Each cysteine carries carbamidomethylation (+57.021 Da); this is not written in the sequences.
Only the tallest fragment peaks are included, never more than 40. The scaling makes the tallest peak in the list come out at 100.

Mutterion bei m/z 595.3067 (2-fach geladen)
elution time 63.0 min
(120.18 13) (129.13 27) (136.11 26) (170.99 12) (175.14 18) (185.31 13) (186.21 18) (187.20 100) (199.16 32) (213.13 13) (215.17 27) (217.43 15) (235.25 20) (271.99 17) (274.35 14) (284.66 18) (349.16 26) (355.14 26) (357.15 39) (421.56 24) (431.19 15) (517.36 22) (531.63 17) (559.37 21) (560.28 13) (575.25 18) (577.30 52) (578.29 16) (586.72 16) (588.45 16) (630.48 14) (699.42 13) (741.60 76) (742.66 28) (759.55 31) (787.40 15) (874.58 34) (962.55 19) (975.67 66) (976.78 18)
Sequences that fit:
* TLTDELNEVR: 0.99
Modified residues: none; Chemical formula: C49H84N14O20; Calculated mass: 1188.5986 Da; Mass error: +0.2 ppm; Intensity explained: 38%; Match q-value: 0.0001; Protein: Chaperone protein ClpB (clpB, Q9RVI3); Protein positions: 441-450; Protein's organism: Deinococcus radiodurans; Precursor neutral mass: 1188.599 Da; Stretches of unproven order: T1-L2
What each peak is: 175.14 [y(1)] | 187.20 [a(2)] | 215.17 [b(2)] | 274.35 [y(2)] | 431.19 [b(4)] | 517.36 [y(4)] | 586.72 [precursor-H2O²⁺] | 630.48 [y(5)] | 759.55 [y(6)] | 787.40 [b(7)] | 874.58 [y(7)] | 975.67 [y(8)] | 976.78 [y(8) isotope]

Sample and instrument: The proteins were cleaved with trypsin. Fragmentation mode: HCD. Fragment m/z values are accurate only to about 0.5.